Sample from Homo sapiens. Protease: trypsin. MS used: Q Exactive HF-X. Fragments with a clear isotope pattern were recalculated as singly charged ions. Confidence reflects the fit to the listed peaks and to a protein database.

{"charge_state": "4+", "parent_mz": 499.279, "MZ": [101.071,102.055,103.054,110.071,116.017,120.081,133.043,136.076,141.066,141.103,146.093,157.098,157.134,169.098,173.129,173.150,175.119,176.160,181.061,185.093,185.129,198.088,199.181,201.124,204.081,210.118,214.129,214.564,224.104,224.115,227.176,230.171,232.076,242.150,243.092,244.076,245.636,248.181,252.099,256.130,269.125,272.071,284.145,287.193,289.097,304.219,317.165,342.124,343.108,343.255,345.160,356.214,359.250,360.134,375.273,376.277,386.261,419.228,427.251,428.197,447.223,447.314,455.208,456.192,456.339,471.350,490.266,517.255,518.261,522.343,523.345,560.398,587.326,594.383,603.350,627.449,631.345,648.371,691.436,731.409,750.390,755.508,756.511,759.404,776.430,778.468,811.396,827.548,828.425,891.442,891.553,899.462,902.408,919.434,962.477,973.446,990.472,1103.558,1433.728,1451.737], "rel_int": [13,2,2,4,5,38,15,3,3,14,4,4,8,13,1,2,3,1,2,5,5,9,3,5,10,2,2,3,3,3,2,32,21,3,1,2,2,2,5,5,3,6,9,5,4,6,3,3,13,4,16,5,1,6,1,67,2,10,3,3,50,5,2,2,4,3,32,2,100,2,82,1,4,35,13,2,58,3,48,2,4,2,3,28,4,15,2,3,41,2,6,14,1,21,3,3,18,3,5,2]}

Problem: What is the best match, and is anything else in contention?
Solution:
1. [+229.1629]-GC[+57.0215]ALQC[+57.0215]AILSPAFK[+229.1629], probability 99%

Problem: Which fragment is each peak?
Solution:
376.277 → y(1)
523.345 → y(2)
594.383 → y(3)
691.436 → y(4)
778.468 → y(5)
891.553 → y(6)
287.193 → b(1)
447.223 → b(2)
518.261 → b(3)
631.345 → b(4)
759.404 → b(5)
919.434 → b(6)
990.472 → b(7)
1103.558 → b(8)
359.250 → y(1)-NH3
902.408 → b(6)-NH3
973.446 → b(7)-NH3
419.228 → a(2)
490.266 → a(3)
603.350 → a(4)
731.409 → a(5)
891.442 → a(6)
962.477 → a(7)
141.103 → int. PA-CO
157.098 → int. SP-CO
157.134 → int. AL-CO
169.098 → int. PA
173.129 → int. LS-CO
185.093 → int. SP
185.129 → int. AL
199.181 → int. IL-CO
201.124 → int. LS
204.081 → int. C[+57.0215]A-CO
227.176 → int. IL
232.076 → int. C[+57.0215]A
242.150 → int. LQ
256.130 → int. SPA
289.097 → int. QC[+57.0215]
345.160 → int. C[+57.0215]AL
360.134 → int. QC[+57.0215]A
101.071 → imm Q
120.081 → imm F
133.043 → imm C(cam)
230.171 → tag ion

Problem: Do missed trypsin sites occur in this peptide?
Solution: The peptide contains none.

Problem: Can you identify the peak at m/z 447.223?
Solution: At m/z 447.223 the ion is b(2), which denotes the first 2 residues (GC), charge 1+.

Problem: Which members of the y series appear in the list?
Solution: y1, y2, y3, y4, y5 and y6.

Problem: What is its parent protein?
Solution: Heat shock 70 kDa protein 4L (HSPA4L, O95757), residues 375 to 388; number of other genes with the same peptide: 2.